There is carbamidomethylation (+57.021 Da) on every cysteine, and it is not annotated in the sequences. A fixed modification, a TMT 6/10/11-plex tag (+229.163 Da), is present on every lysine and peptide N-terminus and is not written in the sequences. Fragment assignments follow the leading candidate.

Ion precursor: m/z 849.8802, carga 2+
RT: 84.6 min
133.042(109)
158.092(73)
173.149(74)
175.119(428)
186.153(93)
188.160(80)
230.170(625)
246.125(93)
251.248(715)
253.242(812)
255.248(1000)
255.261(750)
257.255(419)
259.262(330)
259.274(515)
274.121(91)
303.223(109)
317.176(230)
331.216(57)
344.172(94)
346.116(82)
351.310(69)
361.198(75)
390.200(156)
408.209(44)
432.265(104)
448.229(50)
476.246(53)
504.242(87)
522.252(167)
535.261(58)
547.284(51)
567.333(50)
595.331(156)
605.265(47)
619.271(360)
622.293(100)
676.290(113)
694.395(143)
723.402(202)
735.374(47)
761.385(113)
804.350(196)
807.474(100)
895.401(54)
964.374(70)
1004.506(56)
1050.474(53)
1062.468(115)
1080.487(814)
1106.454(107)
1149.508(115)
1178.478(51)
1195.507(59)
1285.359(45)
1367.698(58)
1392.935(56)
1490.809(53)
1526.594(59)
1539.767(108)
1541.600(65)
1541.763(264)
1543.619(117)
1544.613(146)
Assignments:
133.042,immonium C(cam)
158.092,y1-NH3
175.119,y1
230.170,tag ion
344.172,y2-NH3
346.116,int. GQC
361.198,y2
390.200,b1
448.229,y3
476.246,a2
504.242,b2
535.261,y4
605.265,y5-NH3
619.271,b3
622.293,y5
676.290,b4
735.374,y6
804.350,b5
895.401,y7
964.374,b6
1062.468,y9-H2O
1080.487,y9
1178.478,y10-NH3
1195.507,y10
Sequence: CNN(deam)GQCISSSWR, probability 99%
PTMs: deamidation on N3
Formula: C65[13C]4H108N21[15N]O24S2
Intensity explained: 33%
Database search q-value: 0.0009
Neutral mass: 1697.746 Da
Residues whose order the peaks leave open: none

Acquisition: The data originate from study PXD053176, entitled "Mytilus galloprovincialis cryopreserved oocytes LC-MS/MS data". Source organism: Mytilus galloprovincialis. Recorded for this sample: material: oocytes; multiplexed conditions: seawater control, DMSO 1.5 M, ethylene glycol 1.5 M, each cryoprotectant with flash freezing or monitored slow freezing; fraction: 3. Enzyme: trypsin. Instrument = LTQ Orbitrap Elite.